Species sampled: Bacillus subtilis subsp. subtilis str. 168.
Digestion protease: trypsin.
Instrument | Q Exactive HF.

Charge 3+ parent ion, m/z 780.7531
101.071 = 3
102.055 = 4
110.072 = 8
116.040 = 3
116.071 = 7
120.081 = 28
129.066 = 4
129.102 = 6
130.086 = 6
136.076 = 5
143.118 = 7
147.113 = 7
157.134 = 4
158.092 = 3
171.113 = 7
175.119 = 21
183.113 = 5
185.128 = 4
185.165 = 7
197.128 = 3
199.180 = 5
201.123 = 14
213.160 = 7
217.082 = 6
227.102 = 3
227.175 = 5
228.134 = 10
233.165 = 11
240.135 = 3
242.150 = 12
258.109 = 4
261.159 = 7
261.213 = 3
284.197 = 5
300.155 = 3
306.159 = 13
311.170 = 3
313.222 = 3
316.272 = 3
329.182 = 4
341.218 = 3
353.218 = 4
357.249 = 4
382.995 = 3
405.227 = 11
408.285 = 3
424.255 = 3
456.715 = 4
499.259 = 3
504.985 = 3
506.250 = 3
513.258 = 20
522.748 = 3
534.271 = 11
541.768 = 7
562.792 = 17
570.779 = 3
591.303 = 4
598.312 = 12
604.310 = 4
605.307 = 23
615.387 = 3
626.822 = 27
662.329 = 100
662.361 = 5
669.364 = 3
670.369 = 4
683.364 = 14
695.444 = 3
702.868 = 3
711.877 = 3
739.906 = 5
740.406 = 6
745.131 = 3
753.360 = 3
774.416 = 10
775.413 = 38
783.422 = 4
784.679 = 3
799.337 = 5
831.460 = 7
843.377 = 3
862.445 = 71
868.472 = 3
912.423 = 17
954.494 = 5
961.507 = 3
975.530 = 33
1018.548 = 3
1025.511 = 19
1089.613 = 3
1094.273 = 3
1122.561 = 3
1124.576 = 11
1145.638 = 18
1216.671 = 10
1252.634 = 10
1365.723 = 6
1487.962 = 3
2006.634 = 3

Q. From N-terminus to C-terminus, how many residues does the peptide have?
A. 23 residues long.

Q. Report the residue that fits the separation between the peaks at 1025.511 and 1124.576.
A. Delta = 99.065; match: valine (V) (residue mass 99.068).

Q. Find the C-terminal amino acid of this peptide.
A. That is arginine (R).

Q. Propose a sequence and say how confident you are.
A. ISGHM[+15.9949]LEGALVAGLLSIGAEVMR - 0.99

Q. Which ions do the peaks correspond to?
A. int(GA-CO) (101.071), imm E (102.055), imm H (110.072), int(GA) (129.066), int(VA-CO) (143.118), int(AL-CO) (157.134), y1-NH3 (158.092), int(VA) (171.113), y1 (175.119), b2-H2O (183.113), int(AL) (185.128), int(LV-CO) (185.165), int(LL-CO) (199.180), b2 (201.123), int(LV) (213.160), int(LL) (227.175), int(VAG) (228.134), b3-H2O (240.135), int(GAL) (242.150), int(EGA) (258.109), int(ALV) (284.197), int(LEG) (300.155), y2 (306.159), int(SIGA) (329.182), int(GALV) (341.218), y3 (405.227), b9(2+) (456.715), b10(2+) (513.258), y4 (534.271), b11(2+) (562.792), b12(2+) (598.312), y5 (605.307), b13(2+) (626.822), y6 (662.329), b14(2+) (683.364), b15(2+) (739.906), b15(2+) 13C (740.406), b16-H2O(2+) (774.416), y7 (775.413), b16(2+) (783.422), y8 (862.445), b18(2+) (868.472), b9 (912.423), b10-CH4SO (961.507), y9 (975.530), b10 (1025.511), b11 (1124.576), y11 (1145.638), y12 (1216.671), b13 (1252.634), b14 (1365.723)